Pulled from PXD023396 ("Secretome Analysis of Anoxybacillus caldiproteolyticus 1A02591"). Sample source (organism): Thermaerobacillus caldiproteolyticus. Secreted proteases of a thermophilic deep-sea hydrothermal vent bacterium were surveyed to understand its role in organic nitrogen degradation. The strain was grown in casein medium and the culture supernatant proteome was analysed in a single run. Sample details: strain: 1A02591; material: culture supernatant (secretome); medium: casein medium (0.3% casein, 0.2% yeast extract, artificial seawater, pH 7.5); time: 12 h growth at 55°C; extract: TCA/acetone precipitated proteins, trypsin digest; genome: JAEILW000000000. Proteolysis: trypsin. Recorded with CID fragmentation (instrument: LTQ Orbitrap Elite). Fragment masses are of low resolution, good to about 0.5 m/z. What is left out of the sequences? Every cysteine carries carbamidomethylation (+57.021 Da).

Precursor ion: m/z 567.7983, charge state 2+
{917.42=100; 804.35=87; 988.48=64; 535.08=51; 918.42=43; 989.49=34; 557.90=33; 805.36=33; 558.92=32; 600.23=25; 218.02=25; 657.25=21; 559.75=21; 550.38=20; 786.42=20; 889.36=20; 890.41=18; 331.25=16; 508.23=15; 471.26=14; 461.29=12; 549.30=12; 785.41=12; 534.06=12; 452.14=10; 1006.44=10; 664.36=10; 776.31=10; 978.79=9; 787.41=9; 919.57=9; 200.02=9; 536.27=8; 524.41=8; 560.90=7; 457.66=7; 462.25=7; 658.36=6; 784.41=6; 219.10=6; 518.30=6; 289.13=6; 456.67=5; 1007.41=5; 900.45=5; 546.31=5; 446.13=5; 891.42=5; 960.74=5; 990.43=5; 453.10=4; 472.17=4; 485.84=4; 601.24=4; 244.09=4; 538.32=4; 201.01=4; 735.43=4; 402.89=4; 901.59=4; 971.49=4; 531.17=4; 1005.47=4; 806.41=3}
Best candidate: RGQEEGFIAK
Match confidence: very strong
Chemical formula: C49H79N15O16; Calculated mass: 1133.5829 Da; Precursor error: -0.8 ppm; Explained intensity: 57%; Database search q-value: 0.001; Source protein: Succinyl-diaminopimelate desuccinylase (HNR31_000615, A0A7W0BXB9); Location: 56-65; Protein's organism: Thermaerobacillus caldiproteolyticus; Precursor neutral mass: 1133.582 Da; Order taken from the database: R1-E4
Peak annotations:
y2 218.02
y3 331.25
y6 664.36
b4 471.26
b5 600.23
b6 657.25
b7 804.35
b8 917.42
b9 988.48
y5-NH3 518.30
b7-H2O 786.42
b8-NH3 900.45
b9-NH3 971.49
y4-NH3 or y8^2 461.29
a7 or y7-NH3 776.31
b4+i 472.17
b5+i 601.24
b6+i 658.36
b7-H2O+i 787.41
b7+i 805.36
b8-NH3+i 901.59
b8+i 918.42
b9+i 989.49